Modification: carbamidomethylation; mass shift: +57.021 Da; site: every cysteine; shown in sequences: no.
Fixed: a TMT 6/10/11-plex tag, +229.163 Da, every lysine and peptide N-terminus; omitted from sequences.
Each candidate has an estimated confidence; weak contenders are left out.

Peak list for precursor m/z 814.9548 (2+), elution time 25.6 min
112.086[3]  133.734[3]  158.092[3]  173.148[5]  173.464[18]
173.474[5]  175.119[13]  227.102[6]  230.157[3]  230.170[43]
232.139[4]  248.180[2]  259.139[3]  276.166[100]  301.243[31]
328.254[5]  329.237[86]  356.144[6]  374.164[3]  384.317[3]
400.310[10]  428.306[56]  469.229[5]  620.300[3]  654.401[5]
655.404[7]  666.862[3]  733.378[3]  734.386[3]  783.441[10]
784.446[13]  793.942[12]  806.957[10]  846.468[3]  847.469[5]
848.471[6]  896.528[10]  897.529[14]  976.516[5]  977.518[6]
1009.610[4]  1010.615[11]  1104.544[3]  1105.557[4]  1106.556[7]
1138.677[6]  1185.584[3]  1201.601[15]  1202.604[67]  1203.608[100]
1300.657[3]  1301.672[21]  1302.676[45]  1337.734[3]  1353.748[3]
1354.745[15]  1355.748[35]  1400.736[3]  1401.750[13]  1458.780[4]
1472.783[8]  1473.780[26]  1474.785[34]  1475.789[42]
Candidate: VVPEELLQTDTR
Reliability: 99%
Elemental formula: C68[13C]4H122N17[15N]O24
Error: -2.1 ppm
Matched intensity: 42%
Cleavages seen: 9 of 11
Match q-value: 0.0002
Protein's organism: Chaetomium thermophilum
Stretches of unproven order: Q8-D10
Assignments:
112.086[3](R-NH3 immonium)  133.734[3](n/a)  158.092[3](y1-NH3)  173.148[5](n/a)  173.464[18](n/a)
173.474[5](n/a)  175.119[13](y1)  227.102[6](n/a)  230.157[3](n/a)  230.170[43](whole tag)
232.139[4](n/a)  248.180[2](n/a)  259.139[3](y2-NH3)  276.166[100](y2)  301.243[31](a1)
328.254[5](n/a)  329.237[86](b1)  356.144[6](PEE internal)  374.164[3](y3-NH3)  384.317[3](n/a)
400.310[10](a2)  428.306[56](b2)  469.229[5](PEEL internal)  620.300[3](y5)  654.401[5](b4)
655.404[7](n/a)  666.862[3](n/a)  733.378[3](y6)  734.386[3](n/a)  783.441[10](b5)
784.446[13](n/a)  793.942[12](n/a)  806.957[10](n/a)  846.468[3](y7)  847.469[5](n/a)
848.471[6](n/a)  896.528[10](b6)  897.529[14](n/a)  976.516[5](n/a)  977.518[6](n/a)
1009.610[4](b7)  1010.615[11](n/a)  1104.544[3](y9)  1105.557[4](n/a)  1106.556[7](n/a)
1138.677[6](n/a)  1185.584[3](n/a)  1201.601[15](y10)  1202.604[67](n/a)  1203.608[100](n/a)
1300.657[3](n/a)  1301.672[21](n/a)  1302.676[45](n/a)  1337.734[3](n/a)  1353.748[3](b10)
1354.745[15](n/a)  1355.748[35](n/a)  1400.736[3](n/a)  1401.750[13](n/a)  1458.780[4](n/a)
1472.783[8](n/a)  1473.780[26](n/a)  1474.785[34](n/a)  1475.789[42](n/a)

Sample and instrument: Taxonomy: Thermochaetoides thermophila. Sample conditions: strain: CGMCC 3.17990; material: mycelium; medium: CCM medium; time: 3 days growth; temperature: 30, 50 and 55 °C mixed in one TMT set; fraction: 10. Proteins were cut into peptides with trypsin. For these measurements the instrument was Q Exactive Plus and fragmentation was done by HCD.